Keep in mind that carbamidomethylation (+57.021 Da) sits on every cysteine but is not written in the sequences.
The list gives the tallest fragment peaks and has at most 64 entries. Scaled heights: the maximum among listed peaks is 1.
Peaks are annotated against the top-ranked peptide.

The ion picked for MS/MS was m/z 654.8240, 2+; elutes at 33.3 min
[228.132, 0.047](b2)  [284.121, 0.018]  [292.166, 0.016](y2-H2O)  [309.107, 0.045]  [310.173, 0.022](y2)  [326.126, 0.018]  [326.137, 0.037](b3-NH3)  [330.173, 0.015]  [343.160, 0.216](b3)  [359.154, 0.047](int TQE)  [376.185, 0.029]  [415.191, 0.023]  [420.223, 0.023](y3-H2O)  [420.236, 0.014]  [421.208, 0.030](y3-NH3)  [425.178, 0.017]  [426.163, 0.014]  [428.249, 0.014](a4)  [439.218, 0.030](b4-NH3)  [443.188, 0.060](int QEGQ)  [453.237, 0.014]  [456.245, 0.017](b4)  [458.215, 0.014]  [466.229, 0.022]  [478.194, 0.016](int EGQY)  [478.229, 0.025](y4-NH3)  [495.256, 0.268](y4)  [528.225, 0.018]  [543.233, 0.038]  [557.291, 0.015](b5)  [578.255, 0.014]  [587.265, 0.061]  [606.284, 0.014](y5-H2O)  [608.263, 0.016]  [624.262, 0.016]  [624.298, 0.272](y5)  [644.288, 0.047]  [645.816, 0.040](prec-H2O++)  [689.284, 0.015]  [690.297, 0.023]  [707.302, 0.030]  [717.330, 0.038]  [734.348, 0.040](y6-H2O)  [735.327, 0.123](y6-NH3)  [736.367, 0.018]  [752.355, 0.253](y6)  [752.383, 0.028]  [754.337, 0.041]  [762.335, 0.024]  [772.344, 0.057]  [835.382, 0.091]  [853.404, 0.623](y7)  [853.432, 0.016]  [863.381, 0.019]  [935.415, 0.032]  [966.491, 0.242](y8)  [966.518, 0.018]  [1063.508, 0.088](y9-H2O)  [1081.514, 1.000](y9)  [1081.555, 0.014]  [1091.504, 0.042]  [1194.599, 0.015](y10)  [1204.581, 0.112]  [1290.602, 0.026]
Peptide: NIDITQEGQYK 99%
Modifications: none; Theoretical neutral mass: 1307.6357 Da; Share of listed intensity explained: 77%; Bonds covered: 8 of 10; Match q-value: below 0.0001

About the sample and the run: The proteins were cleaved with trypsin. Source instrument: timsTOF Pro.